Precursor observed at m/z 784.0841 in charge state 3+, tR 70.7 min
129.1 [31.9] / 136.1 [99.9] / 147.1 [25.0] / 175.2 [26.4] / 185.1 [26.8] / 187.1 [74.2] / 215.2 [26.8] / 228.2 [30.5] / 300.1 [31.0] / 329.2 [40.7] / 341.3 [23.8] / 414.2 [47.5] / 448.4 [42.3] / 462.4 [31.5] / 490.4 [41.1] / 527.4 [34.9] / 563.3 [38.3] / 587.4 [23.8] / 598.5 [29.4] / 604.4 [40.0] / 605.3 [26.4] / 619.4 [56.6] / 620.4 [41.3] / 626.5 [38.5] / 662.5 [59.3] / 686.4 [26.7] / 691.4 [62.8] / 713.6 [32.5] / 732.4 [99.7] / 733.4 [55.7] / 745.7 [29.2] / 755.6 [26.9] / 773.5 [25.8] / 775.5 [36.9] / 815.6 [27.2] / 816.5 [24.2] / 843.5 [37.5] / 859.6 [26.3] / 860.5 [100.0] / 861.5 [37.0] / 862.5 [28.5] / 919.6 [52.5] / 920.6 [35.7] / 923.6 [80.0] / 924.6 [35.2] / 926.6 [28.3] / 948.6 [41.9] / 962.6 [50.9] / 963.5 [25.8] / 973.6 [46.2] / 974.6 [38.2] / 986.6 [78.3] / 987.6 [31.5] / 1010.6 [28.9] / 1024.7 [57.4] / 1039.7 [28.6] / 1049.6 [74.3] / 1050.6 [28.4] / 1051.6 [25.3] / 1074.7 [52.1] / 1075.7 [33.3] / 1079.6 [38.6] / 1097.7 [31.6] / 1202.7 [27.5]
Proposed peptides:
1) DREASQLSVPAVSSPLSPTVPGR | 99%
Cleavages seen: 9 of 22 | Protein match: TFIIS N-terminal domain-containing protein (TGME49_269710, S8EY76) | Organism: Toxoplasma gondii | Neutral mass: 2349.230 Da | Residues the ladder does not order: D1-S8, P10-V12, P15-L16, P18-V20, P21-G22
Fragment ions:
- 175.2: y1 +R
- 329.2: y3 +PG
- 626.5: y6 +PTV
- 713.6: y7 +S
- 923.6: y9 +PL
- 1010.6: y10 +S
- 1097.7: y11 +S
- 732.4: y15++
- 986.6: b9
- 859.6: a8
- 924.6: y9 13C
- 987.6: b9 13C

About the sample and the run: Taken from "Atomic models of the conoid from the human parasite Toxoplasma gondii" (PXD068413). The specimen is from Toxoplasma gondii. The proteins had been digested by trypsin. The instrument used was Orbitrap Eclipse. Fragment tolerance: 0.5 m/z.